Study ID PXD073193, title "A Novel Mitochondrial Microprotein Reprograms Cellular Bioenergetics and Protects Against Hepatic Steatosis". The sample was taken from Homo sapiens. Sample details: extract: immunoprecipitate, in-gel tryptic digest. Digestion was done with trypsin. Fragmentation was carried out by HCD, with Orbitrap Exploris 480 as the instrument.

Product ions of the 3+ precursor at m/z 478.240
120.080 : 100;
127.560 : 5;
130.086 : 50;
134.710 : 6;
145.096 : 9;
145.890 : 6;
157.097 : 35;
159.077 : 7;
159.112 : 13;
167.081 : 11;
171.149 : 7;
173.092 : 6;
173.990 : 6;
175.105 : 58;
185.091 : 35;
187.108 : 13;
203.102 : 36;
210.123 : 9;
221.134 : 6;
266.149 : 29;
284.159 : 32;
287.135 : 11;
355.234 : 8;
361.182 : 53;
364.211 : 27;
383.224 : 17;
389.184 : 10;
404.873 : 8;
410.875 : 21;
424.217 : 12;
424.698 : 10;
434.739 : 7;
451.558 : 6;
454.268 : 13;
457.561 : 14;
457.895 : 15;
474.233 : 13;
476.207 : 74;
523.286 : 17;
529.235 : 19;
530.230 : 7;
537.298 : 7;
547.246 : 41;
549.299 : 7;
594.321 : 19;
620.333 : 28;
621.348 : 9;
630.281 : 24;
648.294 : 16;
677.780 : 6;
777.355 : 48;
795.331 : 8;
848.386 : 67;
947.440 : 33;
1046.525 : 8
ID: TTPSVVAFT[Dehydrated]ADGER
Estimated probability: 85%
Runners-up: none in contention
PTMs: dehydration on T9
Formula: C62H97N17O22
Backbone bonds with an ion: 9 of 13
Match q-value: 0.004
Species: Homo sapiens
Order not fixed by the main ion series: P3-S4, G12-R14
Peak annotations: 361.18 (y3+) | 476.21 (y4+) | 547.25 (y5+) | 630.28 (y6+) | 777.36 (y7+) | 389.18 (y7++) | 848.39 (y8+) | 424.70 (y8++) | 474.23 (y9++) | 1046.53 (y10+) | 410.88 (y12+++) | 203.10 (b2+) | 287.14 (y2-NH3+) | 529.24 (y5-H2O+) | 185.09 (b2-H2O+) | 175.11 (a2+) | 159.11 (internal SV-CO) | 187.11 (internal SV) | 266.15 (internal PSV-H2O) | 284.16 (internal PSV) | 454.27 (internal PSVVA) | 120.08 (immonium F)